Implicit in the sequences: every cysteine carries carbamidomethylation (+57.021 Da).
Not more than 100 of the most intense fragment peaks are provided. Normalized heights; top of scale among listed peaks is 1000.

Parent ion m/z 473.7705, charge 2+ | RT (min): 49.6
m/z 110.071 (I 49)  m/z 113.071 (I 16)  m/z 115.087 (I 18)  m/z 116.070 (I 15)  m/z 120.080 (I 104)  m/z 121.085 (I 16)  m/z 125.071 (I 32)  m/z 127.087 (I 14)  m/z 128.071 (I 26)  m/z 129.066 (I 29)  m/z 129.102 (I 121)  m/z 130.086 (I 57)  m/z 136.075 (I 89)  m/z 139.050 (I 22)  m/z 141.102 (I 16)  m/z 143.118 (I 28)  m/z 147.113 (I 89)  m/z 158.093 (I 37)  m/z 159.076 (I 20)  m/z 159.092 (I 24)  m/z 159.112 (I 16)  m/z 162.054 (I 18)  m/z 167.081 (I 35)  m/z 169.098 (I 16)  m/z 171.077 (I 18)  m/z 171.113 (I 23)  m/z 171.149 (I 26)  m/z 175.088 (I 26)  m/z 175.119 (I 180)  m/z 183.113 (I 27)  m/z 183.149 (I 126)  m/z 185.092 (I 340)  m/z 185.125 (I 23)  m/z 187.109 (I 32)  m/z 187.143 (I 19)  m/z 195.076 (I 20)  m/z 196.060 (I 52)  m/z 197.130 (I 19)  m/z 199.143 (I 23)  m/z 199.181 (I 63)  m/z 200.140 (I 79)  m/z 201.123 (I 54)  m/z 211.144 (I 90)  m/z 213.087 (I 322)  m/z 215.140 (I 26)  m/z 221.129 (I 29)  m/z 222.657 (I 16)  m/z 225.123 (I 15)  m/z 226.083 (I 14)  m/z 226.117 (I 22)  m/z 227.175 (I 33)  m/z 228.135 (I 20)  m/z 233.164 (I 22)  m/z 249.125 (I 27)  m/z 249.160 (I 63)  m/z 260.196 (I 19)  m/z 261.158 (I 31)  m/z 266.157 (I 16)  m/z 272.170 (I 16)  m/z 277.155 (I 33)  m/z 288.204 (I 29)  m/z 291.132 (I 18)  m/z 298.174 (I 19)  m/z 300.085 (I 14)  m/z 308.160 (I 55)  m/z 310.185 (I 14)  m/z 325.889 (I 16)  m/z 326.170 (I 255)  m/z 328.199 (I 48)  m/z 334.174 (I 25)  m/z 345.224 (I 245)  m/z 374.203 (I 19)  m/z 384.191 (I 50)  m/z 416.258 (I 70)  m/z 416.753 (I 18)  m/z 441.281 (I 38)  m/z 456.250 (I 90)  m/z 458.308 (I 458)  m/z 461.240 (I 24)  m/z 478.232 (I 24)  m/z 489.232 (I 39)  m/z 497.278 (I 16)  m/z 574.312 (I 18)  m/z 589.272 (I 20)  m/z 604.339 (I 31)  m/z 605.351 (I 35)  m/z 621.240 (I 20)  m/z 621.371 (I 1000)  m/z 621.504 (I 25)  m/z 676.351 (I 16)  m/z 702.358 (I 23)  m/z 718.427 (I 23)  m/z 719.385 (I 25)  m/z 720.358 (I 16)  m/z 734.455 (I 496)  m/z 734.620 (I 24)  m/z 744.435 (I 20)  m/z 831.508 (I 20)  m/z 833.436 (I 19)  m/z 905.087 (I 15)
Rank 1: DPLYIGLR
Match probability: 0.99
Modifications: none
Calculated monoisotopic mass: 945.5284 Da
Precursor error: -2.0 ppm
Explained intensity: 67%
Backbone bonds with an ion: 7 of 7
Measured neutral mass: 945.526 Da
Interpreted peaks: 136.075 = immonium Y | 143.118 = int. IG-CO | 158.093 = y1-NH3 | 171.113 = int. IG | 175.119 = y1 | 183.149 = int. PL-CO | 185.092 = a2 | 195.076 = b2-H2O | 211.144 = int. PL | 213.087 = b2 | 249.160 = int. LY-CO | 277.155 = int. LY | 288.204 = y2 | 298.174 = a3 | 308.160 = b3-H2O | 326.170 = b3 | 328.199 = y3-NH3 | 334.174 = int. YIG | 345.224 = y3 | 416.258 = y7²⁺ | 441.281 = y4-NH3 | 458.308 = y4 | 461.240 = a4 | 489.232 = b4 | 604.339 = y5-NH3 | 621.371 = y5 | 734.455 = y6 | 831.508 = y7

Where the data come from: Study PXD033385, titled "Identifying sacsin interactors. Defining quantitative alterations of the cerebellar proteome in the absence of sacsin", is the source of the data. Organisms in this study: Homo sapiens and Mus musculus. Mouse cerebellum lysed in 8 M urea, in-solution trypsin digestion, label-free nLC-ESI-MS/MS on Orbitrap Exploris 480; sacsin immunoprecipitation eluates from differentiated SH-SY5Y cells analysed on Q Exactive HF. The proteins were cleaved with trypsin. Peptide fragmentation: HCD.